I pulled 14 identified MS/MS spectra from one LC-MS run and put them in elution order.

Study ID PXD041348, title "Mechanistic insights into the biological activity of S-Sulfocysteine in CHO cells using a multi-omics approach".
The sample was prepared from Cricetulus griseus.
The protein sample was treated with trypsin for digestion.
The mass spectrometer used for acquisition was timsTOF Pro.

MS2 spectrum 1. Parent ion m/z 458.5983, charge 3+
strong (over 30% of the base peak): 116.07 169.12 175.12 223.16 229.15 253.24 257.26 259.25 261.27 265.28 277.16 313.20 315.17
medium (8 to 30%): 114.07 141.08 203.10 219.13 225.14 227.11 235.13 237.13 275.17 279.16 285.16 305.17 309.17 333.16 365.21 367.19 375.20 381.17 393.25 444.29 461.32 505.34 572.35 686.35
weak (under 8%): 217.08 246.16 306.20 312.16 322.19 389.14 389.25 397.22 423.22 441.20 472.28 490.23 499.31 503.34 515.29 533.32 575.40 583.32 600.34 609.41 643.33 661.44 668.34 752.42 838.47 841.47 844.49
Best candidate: (tmtpro)-RQVPVDEAR - strong, 90%
Assigned peaks: 175.12 [y1] | 686.35 [y6] | 572.35 [b2-17] | 375.20 [y3] | 461.32 [b1] | 393.25 [b4(2+)] | 246.16 [y2] | 600.34 [b8(2+)] | 490.23 [y4] | 668.34 [y6-18]

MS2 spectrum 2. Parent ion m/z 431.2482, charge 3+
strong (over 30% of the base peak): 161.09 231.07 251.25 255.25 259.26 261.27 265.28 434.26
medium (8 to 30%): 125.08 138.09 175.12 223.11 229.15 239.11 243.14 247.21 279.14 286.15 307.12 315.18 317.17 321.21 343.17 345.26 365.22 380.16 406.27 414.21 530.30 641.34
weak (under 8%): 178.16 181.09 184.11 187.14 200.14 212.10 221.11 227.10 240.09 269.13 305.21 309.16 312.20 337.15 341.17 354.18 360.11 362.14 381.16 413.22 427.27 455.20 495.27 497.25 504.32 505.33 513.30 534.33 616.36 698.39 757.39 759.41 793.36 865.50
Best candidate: (tmtpro)-EVTQVQQR - strong, 90%
Assigned peaks: 434.26 [b1] | 406.27 [a1] | 175.12 [y1] | 641.34 [y5-17] | 530.30 [y4] | 414.21 [y3-17] | 286.15 [y2-17] | 305.21 [whole tag] | 505.33 [a2] | 616.36 [b3-18] | 759.41 [y6]

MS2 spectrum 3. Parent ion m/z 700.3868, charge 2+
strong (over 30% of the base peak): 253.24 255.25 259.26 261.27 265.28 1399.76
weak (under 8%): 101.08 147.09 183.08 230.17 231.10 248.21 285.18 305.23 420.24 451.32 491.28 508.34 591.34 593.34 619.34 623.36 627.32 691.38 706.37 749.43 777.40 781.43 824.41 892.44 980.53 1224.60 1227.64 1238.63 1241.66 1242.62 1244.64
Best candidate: (tmtpro)-DAQSADGK(tmtpro) - strong, 90%
Assigned peaks: 1399.76 [p] | 892.44 [b6] | 420.24 [b1] | 508.34 [y2] | 623.36 [y3] | 706.37 [b4] | 491.28 [b2] | 980.53 [y7] | 691.38 [p-18(2+)] | 591.34 [a3] | 619.34 [b3] | 451.32 [y1] | 777.40 [b5] | 781.43 [y5]

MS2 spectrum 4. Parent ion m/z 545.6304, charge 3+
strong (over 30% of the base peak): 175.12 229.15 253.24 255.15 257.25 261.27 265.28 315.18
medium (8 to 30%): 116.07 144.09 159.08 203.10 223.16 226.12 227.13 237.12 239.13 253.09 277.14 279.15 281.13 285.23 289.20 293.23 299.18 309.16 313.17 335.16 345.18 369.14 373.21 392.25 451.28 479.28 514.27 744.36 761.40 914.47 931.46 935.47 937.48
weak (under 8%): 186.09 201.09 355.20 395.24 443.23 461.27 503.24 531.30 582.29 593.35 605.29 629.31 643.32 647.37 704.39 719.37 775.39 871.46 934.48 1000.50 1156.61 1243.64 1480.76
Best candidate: (tmtpro)-SSPQGLTEAERR - strong, 90%
Assigned peaks: 175.12 [y1] | 479.28 [b2] | 914.47 [y8-17] | 744.36 [y6-17] | 761.40 [b5] | 392.25 [b1] | 514.27 [y4-17] | 451.28 [a2] | 1156.61 [y10] | 704.39 [b4] | 643.32 [y5-17] | 443.23 [y3-17] | 531.30 [y4] | 1243.64 [y11] | 461.27 [b2-18]

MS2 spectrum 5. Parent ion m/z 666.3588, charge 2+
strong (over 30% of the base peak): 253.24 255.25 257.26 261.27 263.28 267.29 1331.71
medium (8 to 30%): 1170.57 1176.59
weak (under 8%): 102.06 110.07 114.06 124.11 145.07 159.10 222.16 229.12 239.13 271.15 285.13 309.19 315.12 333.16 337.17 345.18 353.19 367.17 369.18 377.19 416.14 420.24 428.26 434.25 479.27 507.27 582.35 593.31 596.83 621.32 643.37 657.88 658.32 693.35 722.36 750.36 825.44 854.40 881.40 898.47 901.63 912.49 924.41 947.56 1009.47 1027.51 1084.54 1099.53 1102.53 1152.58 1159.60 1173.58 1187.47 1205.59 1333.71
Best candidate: (tmtpro)-DSGGEMK(tmtpro) - strong, 90%
Assigned peaks: 1331.71 [p] | 912.49 [y6] | 750.36 [b5] | 582.35 [y2] | 420.24 [b1] | 722.36 [a5] | 881.40 [b6] | 825.44 [y5] | 479.27 [a2] | 507.27 [b2] | 621.32 [b4] | 102.06 [imm. E]

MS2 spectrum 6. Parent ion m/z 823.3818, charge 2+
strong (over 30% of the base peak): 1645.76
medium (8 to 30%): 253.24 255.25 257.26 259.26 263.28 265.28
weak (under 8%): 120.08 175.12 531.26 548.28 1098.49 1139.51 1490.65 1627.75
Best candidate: (tmtpro)-SDSGGSSSEPFER - strong, 90%
Assigned peaks: 1645.76 [p] | 175.12 [y1] | 548.28 [y4] | 1098.49 [b9] | 531.26 [y4-17] | 120.08 [imm. F] | 1139.51 [y11]

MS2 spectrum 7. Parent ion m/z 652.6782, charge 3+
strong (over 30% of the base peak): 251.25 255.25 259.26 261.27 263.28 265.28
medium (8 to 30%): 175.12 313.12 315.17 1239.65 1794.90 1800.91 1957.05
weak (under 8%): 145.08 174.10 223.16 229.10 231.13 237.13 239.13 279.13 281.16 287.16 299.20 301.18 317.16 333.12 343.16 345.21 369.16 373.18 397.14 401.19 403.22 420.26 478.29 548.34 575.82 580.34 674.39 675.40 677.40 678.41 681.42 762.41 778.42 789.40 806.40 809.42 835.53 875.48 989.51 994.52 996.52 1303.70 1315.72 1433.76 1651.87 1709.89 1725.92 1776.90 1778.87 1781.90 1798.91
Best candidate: (tmtpro)-NSNADAEDK(tmtpro)LDR - strong, 90%
Assigned peaks: 175.12 [y1] | 835.53 [y4] | 403.22 [y3] | 1781.90 [b11] | 806.40 [b5] | 575.82 [y7(2+)] | 478.29 [a2]

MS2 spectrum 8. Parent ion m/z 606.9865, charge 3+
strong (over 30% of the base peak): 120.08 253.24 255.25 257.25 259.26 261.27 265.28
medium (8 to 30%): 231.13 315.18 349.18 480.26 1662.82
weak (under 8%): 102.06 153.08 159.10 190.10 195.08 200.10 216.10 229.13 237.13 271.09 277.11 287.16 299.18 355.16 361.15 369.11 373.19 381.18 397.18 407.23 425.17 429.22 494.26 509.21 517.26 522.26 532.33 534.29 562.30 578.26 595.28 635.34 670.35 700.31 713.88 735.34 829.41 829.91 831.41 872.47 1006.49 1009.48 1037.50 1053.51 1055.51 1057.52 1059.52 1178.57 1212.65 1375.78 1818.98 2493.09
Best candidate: (tmtpro)-DNEEK(tmtpro)DSAFR - strong, 90%
Assigned peaks: 120.08 [imm. F] | 480.26 [y4] | 534.29 [b2] | 595.28 [y5] | 713.88 [b7(2+)] | 578.26 [y5-17] | 670.35 [b6(2+)] | 517.26 [b2-17]

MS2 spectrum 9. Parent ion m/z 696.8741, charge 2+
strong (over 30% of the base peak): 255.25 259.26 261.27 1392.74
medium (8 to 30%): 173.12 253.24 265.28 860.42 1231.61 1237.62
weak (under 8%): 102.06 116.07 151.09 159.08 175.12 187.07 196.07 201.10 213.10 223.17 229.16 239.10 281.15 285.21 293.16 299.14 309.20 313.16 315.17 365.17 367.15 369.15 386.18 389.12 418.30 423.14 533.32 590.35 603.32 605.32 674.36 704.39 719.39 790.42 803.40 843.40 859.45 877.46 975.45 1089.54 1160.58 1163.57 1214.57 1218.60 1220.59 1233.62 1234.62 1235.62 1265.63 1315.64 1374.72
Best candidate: (tmtpro)-LDGEASINNR - strong, 90%
Assigned peaks: 1392.74 [p] | 860.42 [y8] | 175.12 [y1] | 674.36 [y6] | 877.46 [b6] | 975.45 [y9] | 719.39 [b4] | 790.42 [b5] | 293.16 [y5-18(2+)] | 533.32 [b2] | 386.18 [y3-17] | 843.40 [y8-17] | 603.32 [y5] | 803.40 [y7] | 859.45 [b6-18] | 418.30 [b1] | 590.35 [b3]

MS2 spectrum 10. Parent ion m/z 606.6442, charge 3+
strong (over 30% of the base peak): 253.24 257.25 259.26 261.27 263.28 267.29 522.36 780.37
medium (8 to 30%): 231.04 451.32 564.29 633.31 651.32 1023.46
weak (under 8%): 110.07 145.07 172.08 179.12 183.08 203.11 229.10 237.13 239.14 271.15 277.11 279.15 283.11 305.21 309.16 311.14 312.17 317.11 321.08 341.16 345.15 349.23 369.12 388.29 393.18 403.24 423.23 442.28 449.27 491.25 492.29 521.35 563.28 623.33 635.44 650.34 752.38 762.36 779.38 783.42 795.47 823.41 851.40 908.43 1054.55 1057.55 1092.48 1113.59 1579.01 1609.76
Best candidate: (tmtpro)-GSDSEAGDC(cam)IAK(tmtpro) - very strong, 99%
Assigned peaks: 522.36 [y2] | 780.37 [b5] | 651.32 [b4] | 564.29 [b3] | 451.32 [y1] | 633.31 [b4-18] | 1023.46 [b8] | 635.44 [y3] | 752.38 [a5] | 908.43 [b7] | 851.40 [b6] | 623.33 [a4] | 795.47 [y4] | 823.41 [a6] | 449.27 [b2] | 762.36 [b5-18] | 305.21 [whole tag]

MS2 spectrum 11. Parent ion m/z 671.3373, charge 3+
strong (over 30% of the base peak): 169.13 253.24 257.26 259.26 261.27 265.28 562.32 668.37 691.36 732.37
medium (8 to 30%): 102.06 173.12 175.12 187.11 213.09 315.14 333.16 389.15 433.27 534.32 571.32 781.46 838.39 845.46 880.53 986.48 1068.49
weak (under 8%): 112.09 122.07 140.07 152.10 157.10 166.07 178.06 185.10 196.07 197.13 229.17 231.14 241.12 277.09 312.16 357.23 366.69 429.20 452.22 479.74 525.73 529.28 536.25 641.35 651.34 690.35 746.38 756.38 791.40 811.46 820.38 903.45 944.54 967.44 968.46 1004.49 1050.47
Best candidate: (tmtpro)-GAEEM(ox)ETVIPVDVM(ox)R - very strong, 99%
Assigned peaks: 668.37 [y6-64] | 691.36 [b4] | 732.37 [y6] | 562.32 [b3] | 838.39 [b5] | 781.46 [y7-64] | 880.53 [y8-64] | 175.12 [y1] | 433.27 [b2] | 845.46 [y7] | 571.32 [y5-64] | 1068.49 [b7] | 534.32 [a3] | 102.06 [imm. E] | 820.38 [b5-18] | 112.09 [imm. R-17] | 357.23 [y3-64] | 944.54 [y8] | 366.69 [y6(2+)] | 967.44 [b6] | 536.25 [y4] | 1004.49 [b7-64] | 1050.47 [b7-18] | 312.16 [internal-PVD] | 903.45 [b6-64]

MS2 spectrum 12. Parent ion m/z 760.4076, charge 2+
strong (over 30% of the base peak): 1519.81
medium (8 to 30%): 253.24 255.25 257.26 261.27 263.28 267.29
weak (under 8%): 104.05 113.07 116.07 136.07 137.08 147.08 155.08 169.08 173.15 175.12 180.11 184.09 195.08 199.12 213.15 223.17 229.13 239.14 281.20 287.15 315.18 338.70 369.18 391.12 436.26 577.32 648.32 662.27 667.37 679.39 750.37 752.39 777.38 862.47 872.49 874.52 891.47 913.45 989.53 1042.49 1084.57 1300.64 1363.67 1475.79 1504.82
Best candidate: (tmtpro)-MPDELVLENR - strong, 90%
Assigned peaks: 1519.81 [p] | 1084.57 [y9] | 436.26 [b1] | 872.49 [y7] | 777.38 [b4] | 989.53 [b6] | 104.05 [imm. M]

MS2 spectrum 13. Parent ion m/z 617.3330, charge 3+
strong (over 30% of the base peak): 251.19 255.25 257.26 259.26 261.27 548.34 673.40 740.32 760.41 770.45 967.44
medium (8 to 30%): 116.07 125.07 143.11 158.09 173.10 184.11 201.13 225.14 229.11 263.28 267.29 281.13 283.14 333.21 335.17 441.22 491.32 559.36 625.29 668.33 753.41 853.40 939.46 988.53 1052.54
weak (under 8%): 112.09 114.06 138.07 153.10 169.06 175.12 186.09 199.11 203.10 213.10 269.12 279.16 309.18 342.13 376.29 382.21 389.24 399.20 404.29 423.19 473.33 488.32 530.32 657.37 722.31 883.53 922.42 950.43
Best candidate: (ac)-AERPEDLNLPNAVITR - very strong, 99%
Assigned peaks: 740.32 [b6] | 770.45 [y7] | 967.44 [b8] | 673.40 [y6] | 158.09 [y1-17] | 853.40 [b7] | 559.36 [y5] | 625.29 [b5] | 175.12 [y1] | 342.13 [internal-PED] | 883.53 [y8] | 389.24 [y3] | 488.32 [y4] | 399.20 [b3] | 950.43 [b8-17] | 722.31 [b6-18]

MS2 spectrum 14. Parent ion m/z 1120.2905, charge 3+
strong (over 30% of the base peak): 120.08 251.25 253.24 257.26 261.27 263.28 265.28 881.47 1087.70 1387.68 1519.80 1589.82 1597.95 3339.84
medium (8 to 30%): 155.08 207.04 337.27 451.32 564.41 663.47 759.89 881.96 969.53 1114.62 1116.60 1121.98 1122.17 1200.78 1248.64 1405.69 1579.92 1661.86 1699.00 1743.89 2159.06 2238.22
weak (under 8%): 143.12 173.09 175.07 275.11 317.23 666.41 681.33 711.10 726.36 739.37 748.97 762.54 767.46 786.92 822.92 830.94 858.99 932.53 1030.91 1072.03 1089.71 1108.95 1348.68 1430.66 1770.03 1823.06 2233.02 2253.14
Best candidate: (tmtpro)-TFITSDFMTGIAATPGNEIPVEVVLK(tmtpro) - very strong, 99%
Assigned peaks: 1387.68 [b10-18] | 1597.95 [y12] | 1589.82 [b12] | 1087.70 [y7] | 120.08 [imm. F] | 564.41 [y2] | 1405.69 [b10] | 1114.62 [p-17(3+)] | 2159.06 [b18] | 1699.00 [y13] | 451.32 [y1] | 1743.89 [b14-18] | 663.47 [y3] | 1116.60 [b7] | 1200.78 [y8] | 969.53 [b6] | 1579.92 [y12-18] | 1348.68 [b9] | 1770.03 [y14] | 767.46 [b4] | 666.41 [b3] | 1823.06 [y15-18] | 762.54 [y4]